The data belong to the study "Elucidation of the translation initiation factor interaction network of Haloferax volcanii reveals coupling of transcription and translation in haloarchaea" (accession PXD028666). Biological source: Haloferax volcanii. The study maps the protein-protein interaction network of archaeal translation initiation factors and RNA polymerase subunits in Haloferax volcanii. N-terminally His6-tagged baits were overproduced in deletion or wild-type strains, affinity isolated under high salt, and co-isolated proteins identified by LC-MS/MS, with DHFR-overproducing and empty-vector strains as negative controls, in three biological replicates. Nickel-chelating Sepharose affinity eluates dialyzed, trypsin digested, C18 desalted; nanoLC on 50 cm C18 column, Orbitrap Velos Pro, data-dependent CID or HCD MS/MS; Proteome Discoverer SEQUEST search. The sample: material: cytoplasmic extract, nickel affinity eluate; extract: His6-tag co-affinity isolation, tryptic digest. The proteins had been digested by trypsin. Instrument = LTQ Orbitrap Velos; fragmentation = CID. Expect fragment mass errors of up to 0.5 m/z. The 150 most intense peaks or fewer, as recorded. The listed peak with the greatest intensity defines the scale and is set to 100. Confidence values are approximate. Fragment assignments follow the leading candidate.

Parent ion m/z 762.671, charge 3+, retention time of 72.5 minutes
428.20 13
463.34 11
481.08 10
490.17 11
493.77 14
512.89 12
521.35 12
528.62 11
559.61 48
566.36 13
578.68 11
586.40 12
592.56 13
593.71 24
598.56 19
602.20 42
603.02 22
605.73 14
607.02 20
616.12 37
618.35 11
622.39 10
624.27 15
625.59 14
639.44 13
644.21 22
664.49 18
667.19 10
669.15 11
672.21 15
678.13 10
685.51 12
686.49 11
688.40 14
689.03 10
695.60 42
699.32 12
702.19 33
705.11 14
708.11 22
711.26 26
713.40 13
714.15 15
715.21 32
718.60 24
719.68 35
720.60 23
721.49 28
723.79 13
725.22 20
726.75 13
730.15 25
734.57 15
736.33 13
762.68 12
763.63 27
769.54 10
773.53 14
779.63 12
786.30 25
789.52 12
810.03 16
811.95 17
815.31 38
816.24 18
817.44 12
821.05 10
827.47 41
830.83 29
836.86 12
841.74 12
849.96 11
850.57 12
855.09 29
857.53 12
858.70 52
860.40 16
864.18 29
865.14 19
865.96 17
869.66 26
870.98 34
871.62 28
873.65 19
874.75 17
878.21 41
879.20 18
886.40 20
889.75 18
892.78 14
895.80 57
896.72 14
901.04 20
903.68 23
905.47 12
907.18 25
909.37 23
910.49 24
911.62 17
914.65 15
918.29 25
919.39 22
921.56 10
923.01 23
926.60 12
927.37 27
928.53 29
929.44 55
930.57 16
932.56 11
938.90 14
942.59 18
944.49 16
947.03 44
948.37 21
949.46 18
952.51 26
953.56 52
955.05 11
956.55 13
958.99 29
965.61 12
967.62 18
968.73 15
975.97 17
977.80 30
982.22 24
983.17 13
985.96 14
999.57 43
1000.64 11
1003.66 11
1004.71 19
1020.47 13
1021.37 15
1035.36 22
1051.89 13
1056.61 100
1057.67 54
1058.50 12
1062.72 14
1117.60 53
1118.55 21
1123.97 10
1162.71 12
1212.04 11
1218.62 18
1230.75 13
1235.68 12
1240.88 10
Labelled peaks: 1056.61 y10; 1057.67 y10 isotope; 1117.60 b10; 559.61 b10(2+); 999.57 y9; 878.21 y16(2+); 827.47 y7; 616.12 b11(2+); 1118.55 b10 isotope; 942.59 y8; 664.49 y6; 688.40 b6; 1230.75 b11; 1000.64 y9 isotope
Proposed peptide: MDDAVRQGDEIGGDYDSMIAK, confident
Formula: C93H148N26O37S2
Theoretical neutral mass: 2284.9940 Da
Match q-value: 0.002
Order not fixed by the main ion series: M1-V5, Q7-E10, D16-K21